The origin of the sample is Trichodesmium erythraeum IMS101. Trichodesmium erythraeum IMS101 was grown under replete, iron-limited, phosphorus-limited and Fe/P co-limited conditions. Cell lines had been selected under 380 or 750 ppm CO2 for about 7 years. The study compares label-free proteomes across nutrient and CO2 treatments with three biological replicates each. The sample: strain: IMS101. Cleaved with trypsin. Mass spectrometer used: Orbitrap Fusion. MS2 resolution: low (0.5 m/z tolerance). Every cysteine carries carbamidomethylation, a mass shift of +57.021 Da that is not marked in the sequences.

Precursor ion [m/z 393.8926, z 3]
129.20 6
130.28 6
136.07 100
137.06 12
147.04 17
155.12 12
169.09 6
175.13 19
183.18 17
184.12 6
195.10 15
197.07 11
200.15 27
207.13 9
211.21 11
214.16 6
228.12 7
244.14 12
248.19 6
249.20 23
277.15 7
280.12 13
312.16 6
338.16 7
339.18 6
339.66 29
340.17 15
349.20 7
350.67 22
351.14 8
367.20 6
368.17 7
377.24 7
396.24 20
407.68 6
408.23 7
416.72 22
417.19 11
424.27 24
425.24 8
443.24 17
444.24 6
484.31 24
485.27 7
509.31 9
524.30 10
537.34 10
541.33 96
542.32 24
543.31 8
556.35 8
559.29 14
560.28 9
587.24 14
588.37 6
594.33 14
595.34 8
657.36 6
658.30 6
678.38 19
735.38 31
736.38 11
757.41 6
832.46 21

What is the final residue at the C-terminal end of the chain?
R, that is, arginine.

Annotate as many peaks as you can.
y1 (175.13); y4 (484.31); y5 (541.33); y6 (678.38); y7 (735.38); y7^2 (368.17); y8 (832.46); y8^2 (416.72); b2 (277.15); y5-NH3 (524.30); a2 (249.20); y6^2 or b7-H2O^2 (339.66); imm Y (136.07); y4+i (485.27); y5+i (542.32); y7+i (736.38)

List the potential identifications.
* LYAPGHGPLVR: very strong